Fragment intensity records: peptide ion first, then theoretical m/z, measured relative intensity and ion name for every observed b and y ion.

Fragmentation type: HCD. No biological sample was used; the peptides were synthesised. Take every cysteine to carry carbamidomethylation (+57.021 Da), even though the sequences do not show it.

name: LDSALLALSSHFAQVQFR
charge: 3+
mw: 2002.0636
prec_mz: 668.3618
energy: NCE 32
ms2:
  175.119: 28.1  # y1
  229.118: 57.5  # b2
  316.150: 30.6  # b3
  387.187: 31.2  # b4
  450.246: 24.3  # y3
  500.271: 24.2  # b5
  516.772: 17.6  # y8^2
  549.314: 24.9  # y4
  603.804: 47.3  # y10^2
  660.346: 35.0  # y11^2
  677.373: 14.9  # y5
  695.865: 73.2  # y12^2
  748.410: 57.2  # y6
  752.407: 100.0  # y13^2
  808.949: 49.6  # y14^2
  844.468: 21.8  # y15^2
  887.984: 45.9  # y16^2
  895.478: 76.0  # y7
  945.497: 27.1  # y17^2
  1032.537: 35.6  # y8
  1119.569: 32.5  # y9
  1206.601: 49.1  # y10
  1319.686: 19.1  # y11
  1390.723: 23.9  # y12

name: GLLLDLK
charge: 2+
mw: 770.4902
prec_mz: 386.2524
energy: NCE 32
ms2:
  147.113: 44.3  # y1
  171.113: 31.5  # b2
  260.197: 100.0  # y2
  284.197: 8.0  # b3
  375.224: 51.0  # y3
  488.308: 53.6  # y4
  601.392: 95.3  # y5

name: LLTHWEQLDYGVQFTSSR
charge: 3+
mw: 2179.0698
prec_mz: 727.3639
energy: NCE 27
ms2:
  175.119: 9.7  # y1
  227.175: 7.0  # b2
  262.151: 3.8  # y2
  299.153: 1.7  # y5^2
  349.183: 15.8  # y3
  363.182: 6.3  # y6^2
  412.717: 2.2  # y7^2
  441.227: 1.7  # y8^2
  450.231: 30.3  # y4
  454.735: 10.6  # b7^2
  465.282: 4.0  # b4
  511.277: 2.2  # b8^2
  522.759: 11.6  # y9^2
  568.790: 18.1  # b9^2
  580.273: 2.4  # y10^2
  597.299: 66.4  # y5
  636.815: 2.0  # y11^2
  650.322: 5.0  # b10^2
  651.361: 4.4  # b5
  678.833: 20.6  # b11^2
  725.358: 100.0  # y6
  780.404: 10.1  # b6
  792.396: 3.3  # b13^2
  824.426: 14.7  # y7
  881.448: 46.6  # y8
  908.462: 22.3  # b7
  1021.547: 11.6  # b8
  1044.511: 15.5  # y9
  1136.573: 35.9  # b9
  1159.538: 11.4  # y10
  1272.622: 2.2  # y11
  1299.637: 7.4  # b10
  1356.658: 25.3  # b11
  1455.727: 9.5  # b12

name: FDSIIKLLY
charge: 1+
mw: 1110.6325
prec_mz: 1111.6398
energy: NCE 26
ms2:
  463.219: 23.8  # b4
  536.344: 22.8  # y4
  576.303: 23.4  # b5
  649.428: 9.9  # y5
  704.398: 9.8  # b6
  817.482: 98.4  # b7
  849.544: 7.5  # y7
  930.566: 100.0  # b8

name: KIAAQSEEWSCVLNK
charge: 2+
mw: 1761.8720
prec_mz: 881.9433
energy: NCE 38
ms2:
  147.113: 36.5  # y1
  242.186: 17.3  # b2
  261.156: 100.0  # y2
  313.223: 17.7  # b3
  374.240: 53.6  # y3
  384.261: 15.7  # b4
  473.308: 18.4  # y4
  512.319: 11.4  # b5
  522.261: 5.7  # b9^2
  599.351: 5.5  # b6
  633.339: 32.8  # y5
  720.371: 32.1  # y6
  728.394: 11.6  # b7
  857.436: 54.9  # b8
  906.450: 22.9  # y7
  1035.493: 10.5  # y8
  1043.516: 17.1  # b9
  1130.548: 16.1  # b10
  1164.535: 7.7  # y9
  1251.567: 18.8  # y10
  1290.578: 13.9  # b11
  1379.626: 8.3  # y11
  1389.647: 4.9  # b12
  1450.663: 7.0  # y12
  1521.700: 8.2  # y13

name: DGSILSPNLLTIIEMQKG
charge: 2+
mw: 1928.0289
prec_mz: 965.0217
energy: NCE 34
ms2:
  173.056: 9.5  # b2
  204.134: 19.9  # y2
  260.088: 100.0  # b3
  332.193: 10.9  # y3
  373.172: 46.6  # b4
  463.233: 20.5  # y4
  486.256: 14.2  # b5
  573.288: 10.0  # b6
  592.276: 30.2  # y5
  678.881: 6.4  # y12^2
  705.360: 35.0  # y6
  818.444: 17.4  # y7
  835.482: 4.1  # y15^2
  919.492: 29.7  # y8
  1032.576: 15.9  # y9
  1259.703: 7.6  # y11
  1356.755: 38.9  # y12
  1443.788: 17.9  # y13
  1556.872: 4.3  # y14

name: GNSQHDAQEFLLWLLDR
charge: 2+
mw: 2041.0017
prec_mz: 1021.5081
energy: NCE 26
ms2:
  172.072: 5.1  # b2
  175.119: 51.4  # y1
  259.104: 2.6  # b3
  290.146: 20.8  # y2
  387.162: 4.6  # b4
  403.230: 37.6  # y3
  516.314: 68.6  # y4
  524.221: 54.2  # b5
  614.273: 1.4  # b11^2
  639.248: 54.1  # b6
  702.388: 79.2  # y11^2
  702.393: 79.2  # y5
  710.285: 37.6  # b7
  763.855: 3.9  # b13^2
  815.477: 42.2  # y6
  828.431: 100.0  # y13^2
  838.344: 28.9  # b8
  892.460: 13.2  # y14^2
  928.561: 24.4  # y7
  935.976: 52.2  # y15^2
  967.386: 33.4  # b9
  1075.630: 35.3  # y8
  1114.455: 19.0  # b10
  1204.672: 26.1  # y9
  1227.539: 29.0  # b11
  1332.731: 31.4  # y10
  1340.623: 39.6  # b12
  1403.768: 35.0  # y11
  1518.795: 35.4  # y12
  1526.702: 17.9  # b13
  1639.786: 9.0  # b14
  1655.854: 12.6  # y13
  1752.870: 1.8  # b15

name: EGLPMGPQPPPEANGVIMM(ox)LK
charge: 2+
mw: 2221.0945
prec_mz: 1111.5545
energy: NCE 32
ms2:
  147.113: 6.8  # y1
  187.071: 6.1  # b2
  260.197: 7.8  # y2
  300.155: 7.8  # b3
  397.208: 5.8  # b4
  407.232: 9.3  # y3
  528.249: 6.6  # b5
  538.273: 12.9  # y4
  585.270: 13.1  # b6
  609.815: 3.3  # y11^2
  651.357: 10.3  # y5
  658.341: 22.5  # y12^2
  682.323: 2.2  # b7
  706.867: 73.8  # y13^2
  807.447: 6.8  # y7
  810.381: 17.8  # b8
  819.423: 2.2  # y15^2
  847.934: 4.2  # y16^2
  907.434: 3.9  # b9
  913.454: 1.7  # y17^2
  921.490: 8.3  # y8
  961.980: 27.7  # y18^2
  992.527: 9.1  # y9
  1004.487: 1.8  # b10
  1018.523: 2.1  # y19^2
  1121.569: 1.5  # y10
  1218.622: 17.6  # y11
  1301.620: 1.6  # b13
  1315.675: 31.5  # y12
  1412.728: 100.0  # y13
  1637.839: 5.1  # y15
  1694.860: 4.6  # y16

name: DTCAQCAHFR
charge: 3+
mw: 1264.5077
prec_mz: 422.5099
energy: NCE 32
ms2:
  175.119: 100.0  # y1
  217.082: 21.0  # b2
  230.127: 12.1  # y3^2
  322.187: 39.8  # y2
  345.661: 15.3  # y5^2
  409.690: 7.0  # y6^2
  445.208: 27.5  # y7^2
  459.246: 39.6  # y3
  525.224: 7.3  # y8^2
  530.283: 32.3  # y4
  690.314: 57.8  # y5
  818.373: 23.1  # y6
  889.410: 9.7  # y7

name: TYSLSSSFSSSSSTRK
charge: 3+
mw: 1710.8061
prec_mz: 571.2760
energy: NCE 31
ms2:
  147.113: 15.4  # y1
  265.118: 29.7  # b2
  352.150: 7.1  # b3
  404.262: 2.3  # y3
  420.215: 6.5  # y8^2
  491.294: 3.3  # y4
  493.749: 3.6  # y9^2
  537.265: 10.7  # y10^2
  578.326: 14.2  # y5
  580.781: 17.0  # y11^2
  624.297: 62.3  # y12^2
  639.298: 7.6  # b6
  665.358: 15.0  # y6
  680.839: 23.2  # y13^2
  724.355: 100.0  # y14^2
  752.390: 24.1  # y7
  805.886: 7.5  # y15^2
  839.422: 38.8  # y8
  986.490: 18.0  # y9
  1073.522: 10.1  # y10
  1160.554: 9.6  # y11
  1247.586: 19.6  # y12

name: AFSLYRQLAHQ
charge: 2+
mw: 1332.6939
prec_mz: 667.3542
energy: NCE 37
ms2:
  147.076: 33.7  # y1
  219.113: 22.4  # b2
  284.135: 56.3  # y2
  306.145: 16.7  # b3
  355.172: 11.2  # y3
  419.229: 3.8  # b4
  468.257: 3.3  # y4
  558.301: 4.8  # y9^2
  594.320: 3.4  # b10^2
  596.315: 2.5  # y5
  631.836: 3.9  # y10^2
  738.393: 17.7  # b6
  752.416: 10.7  # y6
  866.452: 22.1  # b7
  915.480: 16.7  # y7
  979.536: 35.1  # b8
  1028.564: 9.7  # y8
  1050.573: 100.0  # b9
  1115.596: 32.2  # y9
  1187.632: 10.9  # b10
  1262.664: 2.1  # y10

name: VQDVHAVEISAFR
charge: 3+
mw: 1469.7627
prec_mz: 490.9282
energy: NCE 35
ms2:
  175.119: 66.5  # y1
  228.134: 28.0  # b2
  290.148: 24.6  # b5^2
  322.187: 18.1  # y2
  325.666: 21.0  # b6^2
  343.161: 17.5  # b3
  375.201: 5.4  # b7^2
  393.224: 19.8  # y3
  480.257: 91.8  # y4
  496.264: 6.6  # b9^2
  515.277: 97.1  # y9^2
  564.812: 18.2  # y10^2
  579.289: 13.7  # b5
  593.341: 54.4  # y5
  622.325: 32.7  # y11^2
  650.326: 27.9  # b6
  686.354: 25.7  # y12^2
  722.383: 83.8  # y6
  749.394: 12.1  # b7
  821.452: 71.9  # y7
  878.437: 13.6  # b8
  892.489: 100.0  # y8
  1029.548: 21.0  # y9